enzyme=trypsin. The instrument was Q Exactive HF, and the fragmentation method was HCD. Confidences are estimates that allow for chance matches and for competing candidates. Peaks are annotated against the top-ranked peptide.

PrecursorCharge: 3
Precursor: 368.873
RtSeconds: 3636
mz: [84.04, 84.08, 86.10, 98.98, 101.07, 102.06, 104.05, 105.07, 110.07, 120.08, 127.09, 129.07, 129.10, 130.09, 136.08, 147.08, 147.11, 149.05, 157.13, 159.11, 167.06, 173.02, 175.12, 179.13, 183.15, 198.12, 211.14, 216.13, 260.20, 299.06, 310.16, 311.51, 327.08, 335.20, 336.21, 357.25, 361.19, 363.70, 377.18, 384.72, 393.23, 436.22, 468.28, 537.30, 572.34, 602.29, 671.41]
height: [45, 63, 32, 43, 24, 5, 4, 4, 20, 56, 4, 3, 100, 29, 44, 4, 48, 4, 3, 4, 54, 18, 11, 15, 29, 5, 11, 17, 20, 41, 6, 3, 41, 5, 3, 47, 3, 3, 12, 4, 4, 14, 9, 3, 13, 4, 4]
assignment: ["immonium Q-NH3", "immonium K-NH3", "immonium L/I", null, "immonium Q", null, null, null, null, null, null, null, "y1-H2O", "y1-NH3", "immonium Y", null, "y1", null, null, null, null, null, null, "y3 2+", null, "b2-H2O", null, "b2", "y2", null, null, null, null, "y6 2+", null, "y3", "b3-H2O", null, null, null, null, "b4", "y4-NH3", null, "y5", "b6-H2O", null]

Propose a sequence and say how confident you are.
SKYGPSQPLK (0.99)

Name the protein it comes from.
Adenosylhomocysteinase (ahcy-1, P27604), residues 38 to 47.